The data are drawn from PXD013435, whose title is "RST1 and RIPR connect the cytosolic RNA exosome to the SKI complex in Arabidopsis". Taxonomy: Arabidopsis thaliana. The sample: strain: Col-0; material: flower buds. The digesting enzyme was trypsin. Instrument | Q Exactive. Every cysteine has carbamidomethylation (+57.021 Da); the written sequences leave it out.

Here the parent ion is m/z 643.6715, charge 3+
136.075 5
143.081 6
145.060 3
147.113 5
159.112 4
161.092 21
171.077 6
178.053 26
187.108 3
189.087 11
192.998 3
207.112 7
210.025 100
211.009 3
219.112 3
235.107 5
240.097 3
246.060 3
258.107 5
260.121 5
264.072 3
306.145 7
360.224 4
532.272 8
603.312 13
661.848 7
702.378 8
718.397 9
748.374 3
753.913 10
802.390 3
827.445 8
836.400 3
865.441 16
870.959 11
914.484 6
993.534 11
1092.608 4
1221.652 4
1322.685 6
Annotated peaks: 136.075: imm(Y) | 147.113: y1+ | 161.092: a2+ | 171.077: b2-H2O+ | 189.087: b2+ | 207.112: int(SF-CO) | 219.112: int(FA) | 235.107: int(SF) | 258.107: b3-H2O+ | 306.145: int(SFA) | 360.224: y3+ | 532.272: y5+ | 603.312: y6+ | 661.848: y12++ | 702.378: y7+ | 718.397: y13++ | 753.913: y14++ | 827.445: y15++ | 865.441: y8+ | 870.959: y16++ | 914.484: y17++ | 993.534: y9+ | 1092.608: y10+ | 1221.652: y11+ | 1322.685: y12+
Potential peptides:
1. TSSFALTEVKYVAGDNVK 0.99
Chemical formula: C86H137N21O29 | Cleavages seen: 15 of 17 | Source protein: V-type proton ATPase subunit D (VHA-D, Q9XGM1) | Position in protein: 65-82